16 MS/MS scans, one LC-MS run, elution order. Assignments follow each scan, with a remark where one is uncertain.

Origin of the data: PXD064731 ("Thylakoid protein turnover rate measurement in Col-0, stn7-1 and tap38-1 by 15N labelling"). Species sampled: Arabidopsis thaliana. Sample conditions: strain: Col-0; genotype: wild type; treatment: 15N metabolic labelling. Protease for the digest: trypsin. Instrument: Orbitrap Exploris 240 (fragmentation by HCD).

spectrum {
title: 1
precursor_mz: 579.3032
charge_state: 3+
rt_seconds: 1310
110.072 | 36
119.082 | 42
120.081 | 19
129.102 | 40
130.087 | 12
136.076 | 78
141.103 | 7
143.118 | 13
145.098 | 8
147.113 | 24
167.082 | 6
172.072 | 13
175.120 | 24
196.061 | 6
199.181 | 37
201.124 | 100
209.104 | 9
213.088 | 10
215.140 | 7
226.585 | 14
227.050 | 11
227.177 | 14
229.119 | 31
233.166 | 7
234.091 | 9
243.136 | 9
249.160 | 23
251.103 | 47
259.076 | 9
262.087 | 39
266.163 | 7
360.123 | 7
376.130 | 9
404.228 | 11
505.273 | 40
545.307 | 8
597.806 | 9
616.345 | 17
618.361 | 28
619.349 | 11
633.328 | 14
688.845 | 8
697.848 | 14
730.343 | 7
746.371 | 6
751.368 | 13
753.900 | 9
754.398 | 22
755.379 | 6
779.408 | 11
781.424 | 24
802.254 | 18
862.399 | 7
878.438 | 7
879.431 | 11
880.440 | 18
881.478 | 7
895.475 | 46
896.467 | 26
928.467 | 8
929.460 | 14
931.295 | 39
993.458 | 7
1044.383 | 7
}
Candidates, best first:
* DILEAHKGPFTGQ(+0.98)GHK - 70%
Observed mass: 1734.888 Da
Annotated peaks: y1 147.113 | y9 929.460 | y11^2 597.806 | y12^2 633.328 | y13^2 697.848 | y14^2 754.398 | b2 229.119 | b7^2 404.228 | y1-H2O 129.102 | y1-NH3 130.087 | y2-H2O 266.163 | y13-H2O^2 688.845 | a2 201.124 | H immonium 110.072 | F immonium 120.081

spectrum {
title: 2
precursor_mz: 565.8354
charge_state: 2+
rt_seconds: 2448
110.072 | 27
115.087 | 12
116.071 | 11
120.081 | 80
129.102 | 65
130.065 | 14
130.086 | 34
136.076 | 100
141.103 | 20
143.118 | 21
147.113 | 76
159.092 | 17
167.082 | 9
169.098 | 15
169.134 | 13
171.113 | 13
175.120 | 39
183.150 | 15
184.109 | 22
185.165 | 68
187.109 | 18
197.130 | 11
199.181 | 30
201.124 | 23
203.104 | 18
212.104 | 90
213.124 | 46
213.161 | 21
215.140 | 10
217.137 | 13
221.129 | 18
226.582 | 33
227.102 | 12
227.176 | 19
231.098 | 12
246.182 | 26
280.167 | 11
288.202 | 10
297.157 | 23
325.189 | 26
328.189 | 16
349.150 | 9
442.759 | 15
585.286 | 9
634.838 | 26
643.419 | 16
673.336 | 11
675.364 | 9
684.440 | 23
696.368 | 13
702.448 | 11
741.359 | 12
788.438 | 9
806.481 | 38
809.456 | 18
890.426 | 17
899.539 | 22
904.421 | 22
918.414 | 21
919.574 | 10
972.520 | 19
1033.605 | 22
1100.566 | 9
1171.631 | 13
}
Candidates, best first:
* PNIYNALVVK - 99%
Observed mass: 1129.656 Da
Annotated peaks: y1 147.113 | y2 246.182 | y6 643.419 | y7 806.481 | y8 919.574 | y9 1033.605 | b2 212.104 | b3 325.189 | b6 673.336 | y1-H2O 129.102 | y1-NH3 130.086 | a2 184.109 | YNA internal 349.150 | Y immonium 136.076

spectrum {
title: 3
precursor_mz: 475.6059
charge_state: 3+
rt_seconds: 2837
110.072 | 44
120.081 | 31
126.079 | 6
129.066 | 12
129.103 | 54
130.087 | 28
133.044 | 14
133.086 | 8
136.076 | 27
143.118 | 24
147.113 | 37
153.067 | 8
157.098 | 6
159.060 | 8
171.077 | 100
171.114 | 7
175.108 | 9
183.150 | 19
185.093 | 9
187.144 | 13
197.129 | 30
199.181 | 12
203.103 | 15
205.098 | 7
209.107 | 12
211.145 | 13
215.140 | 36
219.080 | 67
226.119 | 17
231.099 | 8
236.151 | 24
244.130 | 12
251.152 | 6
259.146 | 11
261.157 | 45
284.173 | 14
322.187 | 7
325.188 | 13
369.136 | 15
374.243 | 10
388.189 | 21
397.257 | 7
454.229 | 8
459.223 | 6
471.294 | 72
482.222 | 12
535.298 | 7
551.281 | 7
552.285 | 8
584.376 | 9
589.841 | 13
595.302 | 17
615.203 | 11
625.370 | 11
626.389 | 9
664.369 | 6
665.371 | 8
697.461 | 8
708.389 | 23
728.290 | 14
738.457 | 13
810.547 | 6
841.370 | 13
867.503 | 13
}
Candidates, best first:
* EIITTQ(+0.98)IDILHK - 90%
Observed mass: 1423.796 Da
Annotated peaks: y1 147.113 | y2 284.173 | y3 397.257 | y5 625.370 | y6 738.457 | y7 867.503 | y9^2 535.298 | y1-H2O 129.103 | y1-NH3 130.087 | a2 215.140 | H immonium 110.072

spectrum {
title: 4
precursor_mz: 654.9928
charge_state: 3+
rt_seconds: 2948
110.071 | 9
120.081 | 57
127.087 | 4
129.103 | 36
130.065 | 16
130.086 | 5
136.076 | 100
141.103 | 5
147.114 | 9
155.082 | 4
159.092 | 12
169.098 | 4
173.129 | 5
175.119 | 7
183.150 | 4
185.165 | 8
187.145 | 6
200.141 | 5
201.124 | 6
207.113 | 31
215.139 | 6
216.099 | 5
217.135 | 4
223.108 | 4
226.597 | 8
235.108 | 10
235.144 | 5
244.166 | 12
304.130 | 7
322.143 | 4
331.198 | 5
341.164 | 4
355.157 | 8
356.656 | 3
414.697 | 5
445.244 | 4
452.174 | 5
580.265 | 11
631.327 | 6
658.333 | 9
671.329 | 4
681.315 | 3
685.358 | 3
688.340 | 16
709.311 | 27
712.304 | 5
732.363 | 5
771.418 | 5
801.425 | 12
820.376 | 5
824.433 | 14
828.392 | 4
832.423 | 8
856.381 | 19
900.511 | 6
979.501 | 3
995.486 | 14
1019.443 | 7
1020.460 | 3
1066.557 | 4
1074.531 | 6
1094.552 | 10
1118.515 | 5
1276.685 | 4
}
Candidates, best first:
* KAQVEEFYVITWNSPK plus an aluminium ion in place of three protons (+23.958 Da), site not determined - 90%
Observed mass: 1961.957 Da
Annotated peaks: y1 147.114 | y2 244.166 | y3 331.198 | y4 445.244 | y5 631.327 | y6 732.363 | b2 200.141 | b5 580.265 | b6 709.311 | b6^2 355.157 | b7 856.381 | b8 1019.443 | b9 1118.515 | y1-H2O 129.103 | y1-NH3 130.086 | a6 681.315 | IT-CO internal 187.145 | IT internal 215.139 | AQVE(+23.96) internal 452.174 | F immonium 120.081 | Y immonium 136.076 | W immonium 159.092

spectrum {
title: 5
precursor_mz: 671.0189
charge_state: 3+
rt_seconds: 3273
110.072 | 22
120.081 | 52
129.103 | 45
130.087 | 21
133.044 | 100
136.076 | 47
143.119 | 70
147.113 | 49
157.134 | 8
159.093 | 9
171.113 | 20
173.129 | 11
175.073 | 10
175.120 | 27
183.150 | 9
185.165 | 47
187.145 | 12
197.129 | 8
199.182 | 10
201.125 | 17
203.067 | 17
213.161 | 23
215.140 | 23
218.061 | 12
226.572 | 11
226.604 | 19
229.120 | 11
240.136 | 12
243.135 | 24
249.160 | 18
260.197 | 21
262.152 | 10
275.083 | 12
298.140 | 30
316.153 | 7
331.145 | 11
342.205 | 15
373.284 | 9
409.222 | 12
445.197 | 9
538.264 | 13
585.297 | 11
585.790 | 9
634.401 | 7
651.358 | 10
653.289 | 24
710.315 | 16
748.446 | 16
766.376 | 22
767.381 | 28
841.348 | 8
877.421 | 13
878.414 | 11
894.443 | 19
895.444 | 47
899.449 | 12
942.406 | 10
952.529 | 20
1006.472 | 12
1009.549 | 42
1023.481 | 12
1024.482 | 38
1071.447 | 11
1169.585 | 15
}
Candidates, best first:
* IVEILLEKETMSGDEFR selected as M+2 - 90%
Observed mass: 2010.035 Da (M+2 peak)
Annotated peaks: y1 175.120 | y6 710.315 | y7 841.348 | y8 942.406 | y9 1071.447 | b2 213.161 | b3 342.205 | a2 185.165 | F immonium 120.081

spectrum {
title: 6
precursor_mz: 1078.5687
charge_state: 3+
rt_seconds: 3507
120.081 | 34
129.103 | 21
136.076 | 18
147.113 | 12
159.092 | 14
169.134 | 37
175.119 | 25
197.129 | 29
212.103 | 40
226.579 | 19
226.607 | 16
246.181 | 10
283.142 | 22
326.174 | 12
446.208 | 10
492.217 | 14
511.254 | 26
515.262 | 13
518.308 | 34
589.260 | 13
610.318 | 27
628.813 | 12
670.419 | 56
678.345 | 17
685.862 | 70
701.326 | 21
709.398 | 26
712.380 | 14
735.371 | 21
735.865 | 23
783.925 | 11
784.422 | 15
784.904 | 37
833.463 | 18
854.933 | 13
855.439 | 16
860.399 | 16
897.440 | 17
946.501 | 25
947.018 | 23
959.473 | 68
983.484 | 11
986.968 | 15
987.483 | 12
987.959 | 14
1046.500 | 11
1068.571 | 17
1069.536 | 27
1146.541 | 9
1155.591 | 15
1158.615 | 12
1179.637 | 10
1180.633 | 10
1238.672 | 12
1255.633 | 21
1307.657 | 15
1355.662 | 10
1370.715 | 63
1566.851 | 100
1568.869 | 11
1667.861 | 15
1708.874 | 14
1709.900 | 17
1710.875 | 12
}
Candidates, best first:
* SKEVDATQ(+0.98)VPVEANVVPVPDSTSNVPVVEVK - 80%
Observed mass: 3232.684 Da
Annotated peaks: y1 147.113 | y2 246.181 | y6 670.419 | y11 1158.615 | y13 1370.715 | y13^2 685.862 | y15 1566.851 | y15^2 783.925 | y16^2 833.463 | b8 860.399 | b9 959.473 | b11 1155.591 | b13 1355.662 | b13^2 678.345 | b14^2 735.371 | b15^2 784.904 | b16 1667.861 | y1-H2O 129.103 | y12-H2O 1255.633 | y12-NH3^2 628.813 | VP-CO internal 169.134 | VP internal 197.129 | Q(+0.98)VP internal 326.174 | PVEAN internal 511.254 | PVEANV internal 610.318 | y15^2 13C 784.422

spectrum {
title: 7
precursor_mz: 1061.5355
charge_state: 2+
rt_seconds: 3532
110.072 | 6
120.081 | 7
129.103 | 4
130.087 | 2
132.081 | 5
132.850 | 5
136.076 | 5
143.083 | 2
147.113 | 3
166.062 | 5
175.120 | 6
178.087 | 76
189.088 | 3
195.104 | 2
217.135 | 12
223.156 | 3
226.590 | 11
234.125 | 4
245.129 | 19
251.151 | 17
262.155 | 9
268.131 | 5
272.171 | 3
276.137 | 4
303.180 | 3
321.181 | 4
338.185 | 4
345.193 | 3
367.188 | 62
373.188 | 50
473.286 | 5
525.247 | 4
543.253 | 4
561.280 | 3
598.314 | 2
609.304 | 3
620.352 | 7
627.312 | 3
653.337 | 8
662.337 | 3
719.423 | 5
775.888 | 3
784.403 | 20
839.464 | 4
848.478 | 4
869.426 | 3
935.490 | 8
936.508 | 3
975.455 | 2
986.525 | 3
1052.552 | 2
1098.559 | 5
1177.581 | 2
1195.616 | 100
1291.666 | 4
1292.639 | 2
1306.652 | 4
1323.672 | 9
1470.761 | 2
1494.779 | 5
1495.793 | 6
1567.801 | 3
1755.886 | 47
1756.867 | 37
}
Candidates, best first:
* LHSSTTPFLENNMEFLIK selected as M+1 - 35%
Observed mass: 2121.056 Da (M+1 peak)
Annotated peaks: y1 147.113 | y12 1494.779 | b2 251.151 | b3 338.185 | b6 627.312 | y1-H2O 129.103 | y1-NH3 130.087 | b6-H2O 609.304 | a2 223.156 | H immonium 110.072 | F immonium 120.081 | y12 13C 1495.793

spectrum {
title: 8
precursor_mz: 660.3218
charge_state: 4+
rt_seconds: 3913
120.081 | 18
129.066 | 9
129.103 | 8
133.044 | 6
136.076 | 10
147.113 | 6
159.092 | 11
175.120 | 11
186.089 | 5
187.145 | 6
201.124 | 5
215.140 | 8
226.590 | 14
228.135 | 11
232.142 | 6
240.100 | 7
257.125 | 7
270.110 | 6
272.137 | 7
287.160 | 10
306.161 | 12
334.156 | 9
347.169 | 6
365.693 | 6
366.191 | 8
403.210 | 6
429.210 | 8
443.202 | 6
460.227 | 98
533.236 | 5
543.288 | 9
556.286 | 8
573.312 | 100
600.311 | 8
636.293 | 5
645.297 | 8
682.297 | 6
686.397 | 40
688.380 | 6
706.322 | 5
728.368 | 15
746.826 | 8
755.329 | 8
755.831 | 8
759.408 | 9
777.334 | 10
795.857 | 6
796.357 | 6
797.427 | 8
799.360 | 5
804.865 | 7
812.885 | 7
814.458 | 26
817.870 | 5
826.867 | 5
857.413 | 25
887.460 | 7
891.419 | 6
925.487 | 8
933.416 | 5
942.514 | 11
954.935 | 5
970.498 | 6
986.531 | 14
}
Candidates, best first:
* GRDTLGQEINVTC(+57.02)EVQQLLGNNR plus an aluminium ion in place of three protons (+23.958 Da), site not determined - 90%
Observed mass: 2637.258 Da
Annotated peaks: y1 175.120 | y3 403.210 | y4 460.227 | y5 573.312 | y5^2 287.160 | y6 686.397 | y7 814.458 | y8 942.514 | b5 543.288 | b6 600.311 | b7 728.368 | b8 857.413 | b8^2 429.210 | b9 970.498 | y2-NH3 272.137 | y4-NH3 443.202 | y5-NH3 556.286 | y7-NH3 797.427 | y8-NH3 925.487 | GQ internal 186.089 | TL-CO internal 187.145 | VT internal 201.124 | TL internal 215.140 | IN internal 228.135 | QQ internal 257.125 | C(cam) immonium 133.044

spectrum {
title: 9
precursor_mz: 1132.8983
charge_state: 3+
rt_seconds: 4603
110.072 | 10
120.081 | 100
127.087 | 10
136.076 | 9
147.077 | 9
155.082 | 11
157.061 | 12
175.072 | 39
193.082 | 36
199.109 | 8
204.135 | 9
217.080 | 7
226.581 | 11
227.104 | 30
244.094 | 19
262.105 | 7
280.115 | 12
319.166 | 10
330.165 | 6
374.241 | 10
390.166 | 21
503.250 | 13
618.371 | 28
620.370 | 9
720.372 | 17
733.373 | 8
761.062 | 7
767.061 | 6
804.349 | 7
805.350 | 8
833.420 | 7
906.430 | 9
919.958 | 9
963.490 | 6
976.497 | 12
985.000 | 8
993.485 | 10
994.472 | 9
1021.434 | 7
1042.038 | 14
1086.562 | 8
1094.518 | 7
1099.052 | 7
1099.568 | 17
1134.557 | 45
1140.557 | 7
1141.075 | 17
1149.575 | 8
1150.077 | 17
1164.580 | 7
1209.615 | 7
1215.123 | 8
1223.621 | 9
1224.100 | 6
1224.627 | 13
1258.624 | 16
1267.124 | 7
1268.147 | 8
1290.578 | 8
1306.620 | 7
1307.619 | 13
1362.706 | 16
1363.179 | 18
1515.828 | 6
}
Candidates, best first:
* NQ(+0.98)DIVTLILDMIDKQEDSDSFKLNMDNLK - 20%
* N(+0.98)QDIVTLILDMIDKQEDSDSFKLNMDNLK - 5%
Observed mass: 3395.673 Da
Annotated peaks for the leading candidate: y3 374.241 | y10 1209.615 | y22^2 1306.620 | y23^2 1363.179 | b2 244.094 | b17^2 993.485 | b19^2 1094.518 | y11-NH3 1307.619 | b22-NH3^2 1267.124 | F immonium 120.081

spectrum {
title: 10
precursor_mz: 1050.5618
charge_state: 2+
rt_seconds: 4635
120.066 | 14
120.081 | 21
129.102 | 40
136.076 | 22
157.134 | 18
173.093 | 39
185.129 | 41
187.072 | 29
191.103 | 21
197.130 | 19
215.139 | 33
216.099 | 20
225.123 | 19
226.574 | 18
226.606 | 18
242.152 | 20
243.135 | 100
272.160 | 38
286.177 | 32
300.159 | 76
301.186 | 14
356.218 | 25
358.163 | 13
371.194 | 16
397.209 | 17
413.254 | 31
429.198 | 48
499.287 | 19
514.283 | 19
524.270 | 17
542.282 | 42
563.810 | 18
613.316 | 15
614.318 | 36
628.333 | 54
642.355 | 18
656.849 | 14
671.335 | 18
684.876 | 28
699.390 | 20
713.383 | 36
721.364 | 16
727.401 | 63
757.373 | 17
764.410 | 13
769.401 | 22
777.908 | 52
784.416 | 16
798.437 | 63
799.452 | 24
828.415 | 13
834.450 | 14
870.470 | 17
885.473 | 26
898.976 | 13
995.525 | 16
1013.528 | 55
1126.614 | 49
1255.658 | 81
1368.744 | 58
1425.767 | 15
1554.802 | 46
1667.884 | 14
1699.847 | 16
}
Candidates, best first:
* KQLEDIASQLELGEIQ(+0.98)LAT - 90%
* KQLEDIASQLELGEIQLAT selected as M+1 - 10%
Observed mass: 2099.109 Da
Annotated peaks for the leading candidate: y1 120.066 | y2 191.103 | b4 499.287 | b5 614.318 | b6 727.401 | b7 798.437 | b8 885.473 | b9 1013.528 | b10 1126.614 | b10^2 563.810 | b11 1255.658 | b11^2 628.333 | b12 1368.744 | b12^2 684.876 | b13 1425.767 | b13^2 713.383 | b14 1554.802 | b14^2 777.908 | b15 1667.884 | b15^2 834.450 | b16^2 898.976 | y2-H2O 173.093 | y3-H2O 286.177 | b9-H2O 995.525 | b14-NH3^2 769.401 | IA-CO internal 157.134 | IA internal 185.129 | GE internal 187.072 | LE-CO internal 215.139 | SQ internal 216.099 | LE-H2O internal 225.123 | QL internal 242.152 | LE internal 243.135 | IAS internal 272.160 | DIA internal 300.159 | LEL internal 356.218 | LED internal 358.163 | QLE internal 371.194 | EDIA internal 429.198

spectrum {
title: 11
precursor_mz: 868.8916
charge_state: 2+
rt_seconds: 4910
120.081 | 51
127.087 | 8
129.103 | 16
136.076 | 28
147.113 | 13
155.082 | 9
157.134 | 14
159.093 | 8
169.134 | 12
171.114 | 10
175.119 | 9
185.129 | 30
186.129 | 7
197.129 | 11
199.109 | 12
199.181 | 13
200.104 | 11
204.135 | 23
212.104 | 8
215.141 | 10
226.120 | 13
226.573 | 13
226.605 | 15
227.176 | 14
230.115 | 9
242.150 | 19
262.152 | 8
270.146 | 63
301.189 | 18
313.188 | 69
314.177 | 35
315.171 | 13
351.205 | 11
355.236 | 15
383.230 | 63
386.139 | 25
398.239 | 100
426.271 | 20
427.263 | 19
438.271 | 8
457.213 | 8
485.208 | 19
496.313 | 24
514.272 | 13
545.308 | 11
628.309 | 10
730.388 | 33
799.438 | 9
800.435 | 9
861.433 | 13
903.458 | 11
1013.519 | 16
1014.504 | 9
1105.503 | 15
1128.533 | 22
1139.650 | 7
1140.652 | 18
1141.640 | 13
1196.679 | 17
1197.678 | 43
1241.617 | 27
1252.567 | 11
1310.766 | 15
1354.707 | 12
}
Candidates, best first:
* C(+39.99)LEVFDEMPSQGVSR - 40%
Observed mass: 1735.769 Da
Annotated peaks: y1 175.119 | y2 262.152 | y7 730.388 | y8 861.433 | y10 1105.503 | y11 1252.567 | b3 386.139 | b4 485.208 | a4 457.213 | F immonium 120.081

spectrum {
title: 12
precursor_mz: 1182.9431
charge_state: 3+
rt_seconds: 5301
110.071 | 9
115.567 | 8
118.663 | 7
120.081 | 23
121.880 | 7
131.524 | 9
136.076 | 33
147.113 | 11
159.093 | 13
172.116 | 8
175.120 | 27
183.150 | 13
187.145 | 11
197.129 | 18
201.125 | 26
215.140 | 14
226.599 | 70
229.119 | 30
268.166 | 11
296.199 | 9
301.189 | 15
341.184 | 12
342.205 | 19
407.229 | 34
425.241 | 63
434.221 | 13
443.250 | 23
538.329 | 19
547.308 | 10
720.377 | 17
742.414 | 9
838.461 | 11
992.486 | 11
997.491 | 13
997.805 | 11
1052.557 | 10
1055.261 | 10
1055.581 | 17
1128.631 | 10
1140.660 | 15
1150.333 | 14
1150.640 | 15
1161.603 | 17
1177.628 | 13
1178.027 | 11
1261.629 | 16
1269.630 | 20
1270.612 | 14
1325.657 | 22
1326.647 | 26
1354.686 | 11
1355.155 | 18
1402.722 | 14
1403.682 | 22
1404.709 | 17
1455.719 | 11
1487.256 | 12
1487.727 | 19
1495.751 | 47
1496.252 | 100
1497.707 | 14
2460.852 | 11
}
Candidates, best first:
* EVLTLPSVGIGQQFITFTNVTMESDKYIC(+57.02)VR selected as M+1 - 60%
* EVLTLPSVGIGQQFITFTN(+0.98)VTMESDKYIC(+57.02)VR - 20%
Observed mass: 3545.807 Da (M+1 peak)
Annotated peaks for the leading candidate: y1 175.120 | y3 434.221 | y4 547.308 | y6 838.461 | y22^2 1325.657 | y26^2 1495.751 | b2 229.119 | b3 342.205 | b4 443.250 | y26-NH3^2 1487.256 | b4-H2O 425.241 | b5-H2O 538.329 | a2 201.125 | PSVG internal 341.184 | F immonium 120.081 | Y immonium 136.076 | y26^2 13C 1496.252

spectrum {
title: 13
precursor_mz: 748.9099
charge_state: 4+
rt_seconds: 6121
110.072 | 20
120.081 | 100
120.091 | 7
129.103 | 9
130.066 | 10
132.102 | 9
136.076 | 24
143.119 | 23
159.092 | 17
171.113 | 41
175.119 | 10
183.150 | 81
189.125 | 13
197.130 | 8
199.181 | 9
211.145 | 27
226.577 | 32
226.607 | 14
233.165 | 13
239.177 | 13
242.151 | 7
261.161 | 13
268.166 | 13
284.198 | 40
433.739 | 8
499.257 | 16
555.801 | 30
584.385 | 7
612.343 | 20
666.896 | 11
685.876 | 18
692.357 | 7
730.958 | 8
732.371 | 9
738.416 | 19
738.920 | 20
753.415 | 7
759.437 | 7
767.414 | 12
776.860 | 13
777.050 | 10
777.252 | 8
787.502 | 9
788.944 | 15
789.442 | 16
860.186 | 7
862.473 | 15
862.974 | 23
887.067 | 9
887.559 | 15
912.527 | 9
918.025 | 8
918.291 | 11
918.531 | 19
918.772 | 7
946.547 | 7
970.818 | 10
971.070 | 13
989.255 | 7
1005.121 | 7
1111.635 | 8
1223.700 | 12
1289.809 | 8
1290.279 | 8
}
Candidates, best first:
* HSRLAMVAMLIFYFEAGQGKTPLGALGL selected as M+1 - 90%
Observed mass: 2991.610 Da (M+1 peak)
Annotated peaks: y1 132.102 | y2 189.125 | y12 1111.635 | b8^2 433.739 | b9^2 499.257 | b10^2 555.801 | b11^2 612.343 | b12^2 685.876 | b13^2 767.414 | y2-H2O 171.113 | y3-H2O 284.198 | LGA internal 242.151 | PLG internal 268.166 | H immonium 110.072 | F immonium 120.081 | Y immonium 136.076

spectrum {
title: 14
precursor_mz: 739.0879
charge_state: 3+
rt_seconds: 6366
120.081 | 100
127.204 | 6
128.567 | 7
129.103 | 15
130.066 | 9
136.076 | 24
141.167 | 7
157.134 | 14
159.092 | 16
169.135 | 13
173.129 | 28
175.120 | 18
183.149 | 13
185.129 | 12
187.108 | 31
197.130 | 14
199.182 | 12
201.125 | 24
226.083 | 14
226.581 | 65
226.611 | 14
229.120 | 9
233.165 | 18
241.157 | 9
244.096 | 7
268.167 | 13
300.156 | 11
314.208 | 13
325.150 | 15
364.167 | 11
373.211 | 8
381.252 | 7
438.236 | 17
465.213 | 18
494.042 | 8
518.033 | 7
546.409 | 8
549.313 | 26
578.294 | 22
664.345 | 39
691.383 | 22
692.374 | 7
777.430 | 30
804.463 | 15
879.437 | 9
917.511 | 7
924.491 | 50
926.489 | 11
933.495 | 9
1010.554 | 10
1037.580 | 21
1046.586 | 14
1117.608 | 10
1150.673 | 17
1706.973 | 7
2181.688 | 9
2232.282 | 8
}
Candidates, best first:
* ALDLNLYVPVALQ(+0.98)LLLTC(+57.02)GK - 98%
Observed mass: 2214.242 Da
Annotated peaks: y3 364.167 | y4 465.213 | y5 578.294 | y6 691.383 | y7 804.463 | y8 933.495 | y9 1046.586 | y10 1117.608 | b2 185.129 | b3 300.156 | y1-H2O 129.103 | y2-NH3 187.108 | a2 157.134 | PVA internal 268.167 | PVAL internal 381.252 | Y immonium 136.076

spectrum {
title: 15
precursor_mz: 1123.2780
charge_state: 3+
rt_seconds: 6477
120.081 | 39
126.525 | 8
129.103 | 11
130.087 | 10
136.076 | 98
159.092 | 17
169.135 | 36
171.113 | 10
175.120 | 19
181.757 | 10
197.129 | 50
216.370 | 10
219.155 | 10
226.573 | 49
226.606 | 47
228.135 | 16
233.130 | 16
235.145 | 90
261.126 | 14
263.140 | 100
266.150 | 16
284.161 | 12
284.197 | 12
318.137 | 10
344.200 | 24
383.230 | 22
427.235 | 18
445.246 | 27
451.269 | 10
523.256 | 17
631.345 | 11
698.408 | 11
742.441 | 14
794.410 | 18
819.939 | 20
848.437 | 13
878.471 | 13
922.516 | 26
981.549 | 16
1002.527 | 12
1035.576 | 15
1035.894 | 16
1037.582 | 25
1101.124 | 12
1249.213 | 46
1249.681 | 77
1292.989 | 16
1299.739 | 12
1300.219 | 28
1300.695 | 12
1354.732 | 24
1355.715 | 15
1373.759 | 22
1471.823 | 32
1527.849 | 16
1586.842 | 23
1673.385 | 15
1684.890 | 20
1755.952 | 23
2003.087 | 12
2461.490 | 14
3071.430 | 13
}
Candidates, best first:
* YVYPVFTPSVVLFVAGTTAYGVLKYIQNEK selected as M+1 - 90%
Observed mass: 3366.812 Da (M+1 peak)
Annotated peaks: y5 631.345 | y6 794.410 | y7 922.516 | y8 1035.576 | y11 1354.732 | y15 1684.890 | y16 1755.952 | y16^2 878.471 | y23^2 1249.213 | y24^2 1299.739 | b2 263.140 | b4 523.256 | y1-H2O 129.103 | y1-NH3 130.087 | a2 235.145 | VAG internal 228.135 | PSV-H2O internal 266.150 | PSV internal 284.161 | PVF internal 344.200 | PSVV internal 383.230 | PVFT internal 445.246 | F immonium 120.081 | Y immonium 136.076

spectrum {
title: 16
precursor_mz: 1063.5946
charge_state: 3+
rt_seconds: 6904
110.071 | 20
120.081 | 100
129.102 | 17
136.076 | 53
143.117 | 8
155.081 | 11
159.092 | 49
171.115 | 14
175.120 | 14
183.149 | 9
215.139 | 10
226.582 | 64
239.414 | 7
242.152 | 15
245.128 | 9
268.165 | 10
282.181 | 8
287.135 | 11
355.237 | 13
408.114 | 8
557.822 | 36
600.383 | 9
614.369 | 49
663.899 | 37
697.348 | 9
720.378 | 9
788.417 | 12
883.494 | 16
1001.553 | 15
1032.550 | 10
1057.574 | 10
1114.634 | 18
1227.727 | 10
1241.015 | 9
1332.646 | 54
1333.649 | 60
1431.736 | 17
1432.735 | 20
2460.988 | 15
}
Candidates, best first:
* RGQFSLVVGGLLVIAFVVPMAQYFAYVSR selected as M+1 - 90%
Observed mass: 3187.762 Da (M+1 peak)
Annotated peaks: y1 175.120 | y11 1332.646 | y12 1431.736 | b4^2 245.128 | b10 1001.553 | b11 1114.634 | b11^2 557.822 | b12 1227.727 | b12^2 614.369 | b13^2 663.899 | parent-NH3^3 1057.574 | GL-CO internal 143.117 | GL internal 171.115 | F immonium 120.081 | Y immonium 136.076 | y11 13C 1333.649 | y12 13C 1432.735